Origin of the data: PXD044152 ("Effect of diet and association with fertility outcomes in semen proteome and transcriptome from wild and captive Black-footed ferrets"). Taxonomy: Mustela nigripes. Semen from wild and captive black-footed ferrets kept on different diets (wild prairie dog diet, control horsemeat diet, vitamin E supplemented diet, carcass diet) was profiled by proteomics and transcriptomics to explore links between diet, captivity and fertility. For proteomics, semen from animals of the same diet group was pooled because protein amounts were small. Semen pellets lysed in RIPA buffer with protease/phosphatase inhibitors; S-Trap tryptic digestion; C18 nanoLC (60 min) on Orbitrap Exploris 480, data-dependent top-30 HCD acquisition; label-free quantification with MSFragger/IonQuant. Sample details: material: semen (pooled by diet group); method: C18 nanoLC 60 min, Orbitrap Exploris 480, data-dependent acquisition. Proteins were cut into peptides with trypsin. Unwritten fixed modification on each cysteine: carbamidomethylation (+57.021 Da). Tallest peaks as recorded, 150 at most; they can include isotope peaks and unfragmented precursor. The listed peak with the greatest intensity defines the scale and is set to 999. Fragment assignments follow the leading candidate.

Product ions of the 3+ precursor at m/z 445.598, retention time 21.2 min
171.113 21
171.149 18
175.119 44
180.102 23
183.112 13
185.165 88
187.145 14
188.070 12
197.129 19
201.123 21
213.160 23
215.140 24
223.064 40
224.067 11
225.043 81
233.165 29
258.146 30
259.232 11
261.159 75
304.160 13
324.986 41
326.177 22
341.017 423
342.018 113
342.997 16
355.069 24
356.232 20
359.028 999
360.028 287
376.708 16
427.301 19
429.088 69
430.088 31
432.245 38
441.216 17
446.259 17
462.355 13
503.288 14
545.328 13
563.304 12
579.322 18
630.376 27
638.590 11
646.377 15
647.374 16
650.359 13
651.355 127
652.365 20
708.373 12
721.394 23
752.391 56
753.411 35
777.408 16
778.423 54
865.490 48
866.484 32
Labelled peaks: 175.119 is y1 +R | 304.160 is y2 +E | 441.216 is y3 +H | 651.355 is y5 +PI | 326.177 is y5++ | 752.391 is y6 +T | 376.708 is y6++ | 865.490 is y7 +I | 213.160 is b2 +IV | 185.165 is a2
Sequences that fit:
#1 IVSGIITPIHER (99%)
Elemental formula: C60H103N17O17; Monoisotopic mass: 1333.7718 Da; Explained intensity: 14%; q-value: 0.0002